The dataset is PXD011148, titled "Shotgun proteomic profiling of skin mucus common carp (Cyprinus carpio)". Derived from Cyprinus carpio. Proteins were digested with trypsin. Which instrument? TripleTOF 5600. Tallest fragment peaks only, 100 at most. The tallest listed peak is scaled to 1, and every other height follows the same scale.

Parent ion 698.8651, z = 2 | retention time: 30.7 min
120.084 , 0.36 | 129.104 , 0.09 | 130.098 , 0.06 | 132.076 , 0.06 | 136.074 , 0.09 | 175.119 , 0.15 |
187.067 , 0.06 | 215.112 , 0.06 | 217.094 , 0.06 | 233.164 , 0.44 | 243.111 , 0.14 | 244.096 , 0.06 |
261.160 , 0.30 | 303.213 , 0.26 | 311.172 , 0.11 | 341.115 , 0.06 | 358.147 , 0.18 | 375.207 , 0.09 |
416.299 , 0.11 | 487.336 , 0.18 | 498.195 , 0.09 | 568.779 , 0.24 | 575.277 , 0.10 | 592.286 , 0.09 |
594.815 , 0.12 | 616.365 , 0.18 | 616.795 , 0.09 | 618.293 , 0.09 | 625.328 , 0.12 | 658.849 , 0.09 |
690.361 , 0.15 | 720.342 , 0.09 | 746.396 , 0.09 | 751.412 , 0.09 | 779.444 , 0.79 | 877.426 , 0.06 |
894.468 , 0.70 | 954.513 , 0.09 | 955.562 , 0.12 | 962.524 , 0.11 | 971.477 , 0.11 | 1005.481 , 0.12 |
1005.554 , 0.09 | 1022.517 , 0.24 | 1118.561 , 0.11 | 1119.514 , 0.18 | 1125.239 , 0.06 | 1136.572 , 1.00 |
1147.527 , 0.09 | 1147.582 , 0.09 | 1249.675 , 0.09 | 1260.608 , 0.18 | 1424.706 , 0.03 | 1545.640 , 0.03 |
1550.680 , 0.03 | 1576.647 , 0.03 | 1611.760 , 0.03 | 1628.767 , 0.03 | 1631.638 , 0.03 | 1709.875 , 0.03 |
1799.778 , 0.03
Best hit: FLNQDYEALKR
Estimated confidence: firm
Molecular formula: C63H97N17O19; Error: +0.7 ppm; Bonds covered: 9 of 10; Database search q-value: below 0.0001; Measured neutral mass: 1395.716 Da; Residues the ladder does not order: Y6-E7
Peak identities: y1 175.12, y2 303.21, y3 416.30, y4 487.34, y6 779.44, y7 894.47, y8 1022.52, y9 1136.57, y9^2 568.78, y10 1249.68, y10^2 625.33, b2 261.16, b3 375.21, b5 618.29, y7-NH3 877.43, y8-NH3 1005.48, y9-H2O 1118.56, a2 233.16, parent-NH3^2 690.36, internal-NQ-CO 215.11, internal-NQ 243.11, internal-QD 244.10, imm. F 120.08, imm. Y 136.07